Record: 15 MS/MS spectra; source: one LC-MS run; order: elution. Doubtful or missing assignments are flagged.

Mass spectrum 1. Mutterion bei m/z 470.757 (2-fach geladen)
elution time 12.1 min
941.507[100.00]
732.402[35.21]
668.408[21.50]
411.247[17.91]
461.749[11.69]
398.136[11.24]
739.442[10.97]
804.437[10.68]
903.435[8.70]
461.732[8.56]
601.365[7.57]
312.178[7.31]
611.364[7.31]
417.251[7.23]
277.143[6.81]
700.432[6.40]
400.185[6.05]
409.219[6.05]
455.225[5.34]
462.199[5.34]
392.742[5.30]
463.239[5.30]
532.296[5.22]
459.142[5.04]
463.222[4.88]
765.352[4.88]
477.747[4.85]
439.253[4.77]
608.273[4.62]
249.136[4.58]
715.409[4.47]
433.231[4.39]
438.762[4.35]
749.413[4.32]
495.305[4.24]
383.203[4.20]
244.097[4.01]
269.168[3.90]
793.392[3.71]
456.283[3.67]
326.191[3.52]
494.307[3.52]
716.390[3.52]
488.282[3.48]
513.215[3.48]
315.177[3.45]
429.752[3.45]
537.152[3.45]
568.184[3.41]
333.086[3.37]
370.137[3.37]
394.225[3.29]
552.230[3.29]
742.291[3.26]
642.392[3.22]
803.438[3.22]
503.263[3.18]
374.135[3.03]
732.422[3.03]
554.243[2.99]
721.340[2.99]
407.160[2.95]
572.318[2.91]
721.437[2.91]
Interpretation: HATVLPM[+15.9949]R - probable, 90%
Elemental formula: C40H69N13O11S
Fragment assignments:
532.30 y4
732.40 y6
803.44 y7
409.22 b4
668.41 y6-CH4SO
739.44 y7-CH4SO
461.75 p-H2O(2+)

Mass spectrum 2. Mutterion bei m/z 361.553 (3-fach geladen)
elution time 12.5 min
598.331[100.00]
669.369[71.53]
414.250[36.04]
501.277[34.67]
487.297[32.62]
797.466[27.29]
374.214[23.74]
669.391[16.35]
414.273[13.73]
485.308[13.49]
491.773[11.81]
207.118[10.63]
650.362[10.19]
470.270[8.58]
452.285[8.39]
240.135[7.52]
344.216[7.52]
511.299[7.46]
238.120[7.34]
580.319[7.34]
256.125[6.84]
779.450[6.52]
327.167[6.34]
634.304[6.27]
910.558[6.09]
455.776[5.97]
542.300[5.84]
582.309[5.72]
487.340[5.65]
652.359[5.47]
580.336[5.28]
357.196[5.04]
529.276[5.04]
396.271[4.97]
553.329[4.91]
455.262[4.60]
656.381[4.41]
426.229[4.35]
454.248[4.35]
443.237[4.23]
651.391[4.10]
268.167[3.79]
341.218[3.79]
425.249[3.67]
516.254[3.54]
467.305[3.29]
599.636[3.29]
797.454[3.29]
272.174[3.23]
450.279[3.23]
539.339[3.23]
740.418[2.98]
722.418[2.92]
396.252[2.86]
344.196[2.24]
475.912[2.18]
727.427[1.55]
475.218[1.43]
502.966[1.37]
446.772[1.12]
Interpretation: ATLKAPSAAPR - probable, 90%
Elemental formula: C47H83N15O14 | Source protein: Uncharacterized protein (CHLRE_02g077200v5, A0A2K3E093) | Location: 58-68 | Organism: Chlamydomonas reinhardtii
Fragment assignments:
272.17 y2
414.25 y4
501.28 y5
598.33 y6
669.37 y7
797.47 y8
910.56 y9
455.78 y9(2+)
414.27 b4
485.31 b5
669.39 b7
740.42 b8
580.32 y6-H2O
779.45 y8-H2O
446.77 y9-H2O(2+)
268.17 b3-H2O
467.31 b5-H2O
651.39 b7-H2O
652.36 b7-NH3
722.42 b8-H2O
240.14 int. AAP
327.17 int. APSA

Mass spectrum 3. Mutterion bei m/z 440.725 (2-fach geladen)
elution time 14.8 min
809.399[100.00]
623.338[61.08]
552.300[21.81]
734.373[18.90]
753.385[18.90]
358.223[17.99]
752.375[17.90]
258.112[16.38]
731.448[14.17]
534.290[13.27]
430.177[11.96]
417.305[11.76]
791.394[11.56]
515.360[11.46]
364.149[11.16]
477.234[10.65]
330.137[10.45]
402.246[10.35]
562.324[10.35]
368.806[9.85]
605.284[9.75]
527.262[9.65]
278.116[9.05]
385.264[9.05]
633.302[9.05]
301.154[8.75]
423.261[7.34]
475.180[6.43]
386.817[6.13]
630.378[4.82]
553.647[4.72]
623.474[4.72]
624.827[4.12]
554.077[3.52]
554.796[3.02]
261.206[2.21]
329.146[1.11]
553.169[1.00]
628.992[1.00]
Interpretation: AGEAEYLK - confident, 99%
Elemental formula: C39H61N9O14 | Source protein: Uncharacterized protein (CHLRE_12g516450v5, A8JHY4) | Location: 193-200 | Organism: Chlamydomonas reinhardtii
Fragment assignments:
423.26 y3
552.30 y4
623.34 y5
752.38 y6
809.40 y7
258.11 b3
329.15 b4
534.29 y4-H2O
734.37 y6-H2O
791.39 y7-H2O
364.15 int. AEY
477.23 int. AEYL

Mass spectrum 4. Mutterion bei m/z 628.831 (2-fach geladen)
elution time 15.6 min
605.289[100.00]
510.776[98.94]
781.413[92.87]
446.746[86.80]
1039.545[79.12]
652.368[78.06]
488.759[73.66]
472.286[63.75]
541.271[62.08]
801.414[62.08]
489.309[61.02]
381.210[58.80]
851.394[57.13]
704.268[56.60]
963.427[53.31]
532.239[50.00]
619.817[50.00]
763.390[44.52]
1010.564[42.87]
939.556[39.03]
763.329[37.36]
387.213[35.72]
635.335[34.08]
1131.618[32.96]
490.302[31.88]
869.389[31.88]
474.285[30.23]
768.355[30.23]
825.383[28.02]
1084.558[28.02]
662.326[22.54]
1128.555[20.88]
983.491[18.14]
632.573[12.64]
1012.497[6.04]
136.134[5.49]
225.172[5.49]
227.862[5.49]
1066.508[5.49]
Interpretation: FAEKEYTIQK - probable, 90%
Elemental formula: C58H89N13O18 | Source protein: Eukaryotic translation initiation factor 3 subunit B (CHLRE_03g190100v5, A8IRV6) | Location: 692-701 | Organism: Chlamydomonas reinhardtii
Fragment assignments:
489.31 y4
652.37 y5
781.41 y6
605.29 b5
768.36 b6
869.39 b7
472.29 y4-NH3
635.34 y5-NH3
763.39 y6-H2O
446.75 y7-NH3(2+)
510.78 y8-H2O(2+)
851.39 b7-H2O
619.82 p-H2O(2+)

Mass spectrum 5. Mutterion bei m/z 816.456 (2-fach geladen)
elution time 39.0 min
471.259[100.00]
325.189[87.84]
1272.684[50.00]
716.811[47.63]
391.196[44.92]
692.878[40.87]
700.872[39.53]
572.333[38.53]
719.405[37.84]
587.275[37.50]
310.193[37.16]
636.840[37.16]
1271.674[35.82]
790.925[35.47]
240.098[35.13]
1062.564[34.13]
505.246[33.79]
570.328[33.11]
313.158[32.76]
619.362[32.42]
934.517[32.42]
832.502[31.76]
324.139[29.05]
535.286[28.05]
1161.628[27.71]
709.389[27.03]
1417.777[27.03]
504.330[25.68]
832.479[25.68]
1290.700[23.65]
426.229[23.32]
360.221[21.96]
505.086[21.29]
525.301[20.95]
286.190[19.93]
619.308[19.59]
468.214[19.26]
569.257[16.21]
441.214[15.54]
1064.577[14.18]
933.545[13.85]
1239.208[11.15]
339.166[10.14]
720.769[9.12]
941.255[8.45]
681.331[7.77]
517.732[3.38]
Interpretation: LTQQVETLTDSLKR - probable, 90%
Elemental formula: C69H122N20O25 | Source protein: GrpE protein homolog (CHLRE_08g370450v5, A8JES1) | Location: 104-117 | Organism: Chlamydomonas reinhardtii
Fragment assignments:
719.41 y6
832.48 y7
933.55 y8
1062.56 y9
1161.63 y10
1417.78 y12
709.39 y12(2+)
471.26 b4
570.33 b5
286.19 y2-NH3
572.33 y10-H2O(2+)
1271.67 y11-H2O
1272.68 y11-NH3
636.84 y11-NH3(2+)
700.87 y12-NH3(2+)
325.19 b3-H2O

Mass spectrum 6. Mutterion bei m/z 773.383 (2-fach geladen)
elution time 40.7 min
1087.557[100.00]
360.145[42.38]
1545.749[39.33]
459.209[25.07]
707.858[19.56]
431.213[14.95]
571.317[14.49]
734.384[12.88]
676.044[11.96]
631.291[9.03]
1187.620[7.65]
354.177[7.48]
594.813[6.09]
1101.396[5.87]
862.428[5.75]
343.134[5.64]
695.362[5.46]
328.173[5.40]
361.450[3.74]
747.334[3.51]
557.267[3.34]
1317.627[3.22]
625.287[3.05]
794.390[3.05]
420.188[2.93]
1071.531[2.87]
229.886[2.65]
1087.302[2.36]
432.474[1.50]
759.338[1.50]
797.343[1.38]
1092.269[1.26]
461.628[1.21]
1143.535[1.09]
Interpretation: MPMVPQQYPAEVR - confident, 99%
Elemental formula: C68H108N18O19S2 | Source protein: Uncharacterized protein (CHLRE_01g007850v5, A8JCW1) | Location: 102-114 | Organism: Chlamydomonas reinhardtii
Fragment assignments:
571.32 y5
734.38 y6
862.43 y7
1087.56 y9
707.86 y12(2+)
360.15 b3
459.21 b4
1143.54 b10
431.21 a4
1545.75 p
354.18 int. PQQ
420.19 int. QQY

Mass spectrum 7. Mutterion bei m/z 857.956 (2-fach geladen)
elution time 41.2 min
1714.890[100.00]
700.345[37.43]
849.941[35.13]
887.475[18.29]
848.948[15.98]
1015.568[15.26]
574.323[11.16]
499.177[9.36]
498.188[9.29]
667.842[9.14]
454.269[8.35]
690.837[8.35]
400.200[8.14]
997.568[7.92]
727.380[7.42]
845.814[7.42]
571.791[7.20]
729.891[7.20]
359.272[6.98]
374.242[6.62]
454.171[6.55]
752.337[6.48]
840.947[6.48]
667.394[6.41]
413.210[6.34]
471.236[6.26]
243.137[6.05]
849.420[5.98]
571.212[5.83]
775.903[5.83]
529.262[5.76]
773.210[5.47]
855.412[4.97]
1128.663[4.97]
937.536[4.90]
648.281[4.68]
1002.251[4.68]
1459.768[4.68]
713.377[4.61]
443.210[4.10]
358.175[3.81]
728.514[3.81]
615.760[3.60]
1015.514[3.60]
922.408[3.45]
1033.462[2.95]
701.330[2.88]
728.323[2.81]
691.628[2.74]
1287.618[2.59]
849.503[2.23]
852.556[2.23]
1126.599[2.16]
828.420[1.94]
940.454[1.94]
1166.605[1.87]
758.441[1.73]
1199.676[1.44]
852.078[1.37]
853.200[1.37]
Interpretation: QQSGDALKEALEAGVAK - confident, 99%
Elemental formula: C72H123N21O27 | Source protein: Uncharacterized protein (CHLRE_18g749797v5, A0A2K3CNK3) | Location: 608-624 | Organism: Chlamydomonas reinhardtii
Fragment assignments:
374.24 y4
574.32 y6
758.44 y8
887.48 y9
1015.57 y10
1128.66 y11
1199.68 y12
729.89 y15(2+)
828.42 b8
997.57 y10-H2O
498.19 b5-H2O
499.18 b5-NH3
940.45 b9-NH3
690.84 b14-H2O(2+)
775.90 b16-H2O(2+)
848.95 p-H2O(2+)
1714.89 p
443.21 int. EALE

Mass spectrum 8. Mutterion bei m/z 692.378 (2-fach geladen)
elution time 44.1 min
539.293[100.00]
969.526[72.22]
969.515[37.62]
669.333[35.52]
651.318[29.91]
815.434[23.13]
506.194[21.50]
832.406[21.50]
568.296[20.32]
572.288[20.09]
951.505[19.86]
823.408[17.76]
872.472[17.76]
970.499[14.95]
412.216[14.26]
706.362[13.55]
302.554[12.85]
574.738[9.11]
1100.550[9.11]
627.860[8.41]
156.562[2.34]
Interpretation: IGIMPGYIHTPGK - probable, 90%
Elemental formula: C64H102N16O16S | Source protein: Succinate--CoA ligase [ADP-forming] subunit alpha, mitochondrial (CHLRE_03g193850v5, A8IWJ8) | Location: 169-181 | Organism: Chlamydomonas reinhardtii
Fragment assignments:
539.29 y5
815.43 y7
872.47 y8
969.52 y9
1100.55 y10
951.51 y9-H2O
669.33 int. PGYIHT

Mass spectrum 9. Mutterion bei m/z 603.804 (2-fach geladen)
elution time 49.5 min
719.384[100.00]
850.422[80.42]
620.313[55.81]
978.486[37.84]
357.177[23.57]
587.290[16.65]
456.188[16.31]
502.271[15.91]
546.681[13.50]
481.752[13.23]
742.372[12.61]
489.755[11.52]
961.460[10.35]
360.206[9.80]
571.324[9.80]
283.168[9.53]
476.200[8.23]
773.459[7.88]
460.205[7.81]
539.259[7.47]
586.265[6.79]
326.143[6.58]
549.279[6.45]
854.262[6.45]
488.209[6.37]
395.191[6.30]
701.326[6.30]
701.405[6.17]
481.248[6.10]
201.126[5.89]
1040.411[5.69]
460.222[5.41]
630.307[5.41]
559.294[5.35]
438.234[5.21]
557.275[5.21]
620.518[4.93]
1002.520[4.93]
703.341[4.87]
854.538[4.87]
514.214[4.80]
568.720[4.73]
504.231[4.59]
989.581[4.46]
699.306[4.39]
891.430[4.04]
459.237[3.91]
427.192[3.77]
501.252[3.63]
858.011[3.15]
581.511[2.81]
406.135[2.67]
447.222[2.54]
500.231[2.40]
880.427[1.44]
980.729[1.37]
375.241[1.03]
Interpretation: DLQMVNMSLR - confident, 99%
Elemental formula: C49H87N15O16S2 | Source protein: Prohibitin (CHLRE_12g519350v5, A8J633) | Location: 92-101 | Organism: Chlamydomonas reinhardtii
Fragment assignments:
375.24 y3
620.31 y5
719.38 y6
850.42 y7
978.49 y8
489.76 y8(2+)
357.18 b3
488.21 b4
587.29 b5
701.33 b6
961.46 y8-NH3
201.13 a2
460.22 a4
559.29 a5
476.20 int. MVNM

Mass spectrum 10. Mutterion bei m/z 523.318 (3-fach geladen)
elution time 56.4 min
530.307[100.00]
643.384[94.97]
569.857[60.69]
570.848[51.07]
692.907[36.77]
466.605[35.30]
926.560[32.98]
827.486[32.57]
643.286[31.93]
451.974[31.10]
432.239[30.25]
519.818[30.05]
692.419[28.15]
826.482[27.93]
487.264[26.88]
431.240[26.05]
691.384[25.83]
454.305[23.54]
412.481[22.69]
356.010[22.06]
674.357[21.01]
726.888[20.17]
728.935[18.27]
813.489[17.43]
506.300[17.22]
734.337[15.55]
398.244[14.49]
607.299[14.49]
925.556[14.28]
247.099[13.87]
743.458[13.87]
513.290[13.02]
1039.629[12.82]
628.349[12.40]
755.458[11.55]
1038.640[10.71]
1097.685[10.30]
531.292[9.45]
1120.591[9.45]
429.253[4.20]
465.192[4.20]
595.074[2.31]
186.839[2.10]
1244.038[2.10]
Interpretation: LALMKPTAVLVNAAR - confident, 99%
Elemental formula: C70H126N20O18S
Fragment assignments:
431.24 y4
530.31 y5
643.38 y6
813.49 y8
506.30 y10(2+)
692.42 y13(2+)
429.25 b4
755.46 b7
826.48 b8
925.56 b9
1038.64 b10
519.82 b10(2+)

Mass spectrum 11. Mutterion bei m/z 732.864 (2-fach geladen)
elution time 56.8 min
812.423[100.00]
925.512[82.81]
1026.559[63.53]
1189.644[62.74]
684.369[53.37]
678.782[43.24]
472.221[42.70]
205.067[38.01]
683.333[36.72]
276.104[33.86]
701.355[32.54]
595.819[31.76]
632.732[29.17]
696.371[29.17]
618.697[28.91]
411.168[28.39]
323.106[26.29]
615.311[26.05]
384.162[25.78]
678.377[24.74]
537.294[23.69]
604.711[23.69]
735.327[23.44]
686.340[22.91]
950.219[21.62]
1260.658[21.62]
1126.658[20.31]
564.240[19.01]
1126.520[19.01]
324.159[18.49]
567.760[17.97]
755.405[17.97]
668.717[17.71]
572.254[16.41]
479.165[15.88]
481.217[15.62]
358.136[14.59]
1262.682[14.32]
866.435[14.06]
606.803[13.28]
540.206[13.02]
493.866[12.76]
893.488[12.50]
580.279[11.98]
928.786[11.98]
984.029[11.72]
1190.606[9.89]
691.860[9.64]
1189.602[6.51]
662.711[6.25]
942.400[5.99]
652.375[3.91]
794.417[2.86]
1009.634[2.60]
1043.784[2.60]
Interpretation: GM[+15.9949]AYTLGAFFDKK - confident, 99%
Elemental formula: C68H101N15O19S | Source protein: NADH:ubiquinone oxidoreductase subunit 8 (CHLRE_12g496750v5, Q6V9B1) | Location: 88-100 | Organism: Chlamydomonas reinhardtii
Fragment assignments:
537.29 y4
684.37 y5
755.41 y6
812.42 y7
925.51 y8
1026.56 y9
1189.64 y10
1260.66 y11
205.07 b2
276.10 b3
540.21 b5
794.42 y7-H2O
1126.52 b11-CH4SO

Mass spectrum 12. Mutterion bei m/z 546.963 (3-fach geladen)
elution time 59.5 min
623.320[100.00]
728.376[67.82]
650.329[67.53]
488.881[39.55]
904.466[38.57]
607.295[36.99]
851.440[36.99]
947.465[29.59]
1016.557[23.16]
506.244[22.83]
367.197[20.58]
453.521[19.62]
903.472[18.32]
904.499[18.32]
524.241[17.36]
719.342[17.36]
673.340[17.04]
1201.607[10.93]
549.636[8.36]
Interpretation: ALVGPHAAADIVDSFR - probable, 90%
Elemental formula: C73H115N21O22 | Source protein: Uncharacterized protein (CHLRE_02g147850v5, A0A2K3E3L7) | Location: 340-355 | Organism: Chlamydomonas reinhardtii
Fragment assignments:
524.24 y4
623.32 y5
851.44 y7
1201.61 y11
903.47 b10
1016.56 b11
506.24 y4-H2O
904.47 y8-H2O

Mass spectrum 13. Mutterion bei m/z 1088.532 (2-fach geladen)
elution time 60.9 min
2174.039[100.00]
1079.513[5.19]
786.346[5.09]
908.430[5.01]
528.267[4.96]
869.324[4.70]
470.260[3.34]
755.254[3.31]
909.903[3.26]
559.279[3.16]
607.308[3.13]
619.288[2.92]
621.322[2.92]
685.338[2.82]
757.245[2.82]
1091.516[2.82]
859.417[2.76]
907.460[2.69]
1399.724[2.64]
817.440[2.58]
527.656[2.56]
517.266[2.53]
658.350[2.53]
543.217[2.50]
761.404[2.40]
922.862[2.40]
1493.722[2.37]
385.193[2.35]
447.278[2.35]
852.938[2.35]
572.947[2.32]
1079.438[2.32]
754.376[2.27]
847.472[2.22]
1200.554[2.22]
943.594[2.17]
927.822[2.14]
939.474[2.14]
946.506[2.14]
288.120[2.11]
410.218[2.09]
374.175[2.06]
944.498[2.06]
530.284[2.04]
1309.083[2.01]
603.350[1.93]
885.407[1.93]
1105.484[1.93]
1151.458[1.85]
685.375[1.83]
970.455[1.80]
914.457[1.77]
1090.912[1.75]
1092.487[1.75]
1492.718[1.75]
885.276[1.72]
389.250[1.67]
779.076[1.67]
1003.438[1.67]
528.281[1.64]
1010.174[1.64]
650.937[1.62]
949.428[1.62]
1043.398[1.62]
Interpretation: EVEDLVKYDPAYFPEYAK - probable, 90%
Elemental formula: C103H146N20O32 | Source protein: Uncharacterized protein (CHLRE_11g467640v5, A8JA22) | Location: 99-116 | Organism: Chlamydomonas reinhardtii
Fragment assignments:
607.31 y5
754.38 y6
1200.55 y10
685.34 b6
1091.52 b9
1079.51 p-H2O(2+)

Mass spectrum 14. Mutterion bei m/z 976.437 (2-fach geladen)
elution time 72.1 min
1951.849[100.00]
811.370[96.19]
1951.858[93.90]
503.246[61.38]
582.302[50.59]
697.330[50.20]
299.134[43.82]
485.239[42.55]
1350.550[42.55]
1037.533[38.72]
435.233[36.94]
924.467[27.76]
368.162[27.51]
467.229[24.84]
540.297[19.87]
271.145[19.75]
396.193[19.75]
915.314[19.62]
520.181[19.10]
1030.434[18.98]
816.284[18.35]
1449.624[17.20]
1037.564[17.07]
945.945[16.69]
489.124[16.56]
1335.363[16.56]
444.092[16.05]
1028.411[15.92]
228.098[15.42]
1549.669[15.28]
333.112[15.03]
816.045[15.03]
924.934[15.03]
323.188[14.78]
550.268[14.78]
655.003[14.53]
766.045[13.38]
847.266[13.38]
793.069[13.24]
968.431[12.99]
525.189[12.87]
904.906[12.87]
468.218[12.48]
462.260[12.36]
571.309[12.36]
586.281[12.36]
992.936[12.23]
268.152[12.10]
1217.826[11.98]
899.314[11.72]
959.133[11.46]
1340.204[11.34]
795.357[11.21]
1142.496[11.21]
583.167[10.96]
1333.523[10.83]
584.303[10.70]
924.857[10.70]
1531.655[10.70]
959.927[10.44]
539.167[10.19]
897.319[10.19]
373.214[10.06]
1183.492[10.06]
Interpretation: VEEPEADVEQEFDYPR - possible, 60%
Fragment assignments:
435.23 y3
550.27 y4
697.33 y5
1951.86 p

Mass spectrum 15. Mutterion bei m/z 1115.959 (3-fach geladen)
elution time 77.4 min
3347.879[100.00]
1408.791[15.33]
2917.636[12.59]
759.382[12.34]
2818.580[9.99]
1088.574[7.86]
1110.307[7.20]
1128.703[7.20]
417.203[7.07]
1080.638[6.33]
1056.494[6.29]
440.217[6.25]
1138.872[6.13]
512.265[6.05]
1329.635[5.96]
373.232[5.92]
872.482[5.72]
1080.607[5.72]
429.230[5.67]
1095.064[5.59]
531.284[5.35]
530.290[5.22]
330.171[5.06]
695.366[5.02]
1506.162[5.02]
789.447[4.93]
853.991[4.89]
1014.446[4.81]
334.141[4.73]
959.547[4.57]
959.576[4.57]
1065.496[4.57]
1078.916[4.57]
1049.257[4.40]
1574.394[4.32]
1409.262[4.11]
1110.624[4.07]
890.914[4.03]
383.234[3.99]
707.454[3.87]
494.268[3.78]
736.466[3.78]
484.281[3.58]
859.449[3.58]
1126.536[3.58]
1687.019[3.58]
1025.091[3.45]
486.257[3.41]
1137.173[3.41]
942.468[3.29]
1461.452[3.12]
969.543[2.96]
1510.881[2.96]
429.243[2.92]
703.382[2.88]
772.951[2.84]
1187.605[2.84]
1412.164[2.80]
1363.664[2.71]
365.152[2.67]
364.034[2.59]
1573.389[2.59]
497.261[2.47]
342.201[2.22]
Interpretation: ISEVTPDSLMLLEVLKPAPEVLVLGTGATPQK - probable, 90%
Elemental formula: C151H257N35O47S | Source protein: NADH dehydrogenase [ubiquinone] 1 alpha subcomplex assembly factor 3 (CHLRE_12g496800v5, A0A2K3D3H9) | Location: 38-69 | Organism: Chlamydomonas reinhardtii
Fragment assignments:
872.48 y9
789.45 y16(2+)
959.58 y19(2+)
1080.64 y21(2+)
1137.17 y22(2+)
1408.79 y27(2+)
2917.64 y28
1573.39 y30(2+)
1049.26 y30(3+)
330.17 b3
429.23 b4
530.29 b5
942.47 b9
512.27 b5-H2O

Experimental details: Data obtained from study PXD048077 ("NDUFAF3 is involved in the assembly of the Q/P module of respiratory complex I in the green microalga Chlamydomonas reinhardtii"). The biological source of the sample is Chlamydomonas reinhardtii. Conditions of this sample: material: purified mitochondria; extract: immunoprecipitation eluate. Protease for the digest: trypsin. For these measurements the instrument was Q Exactive.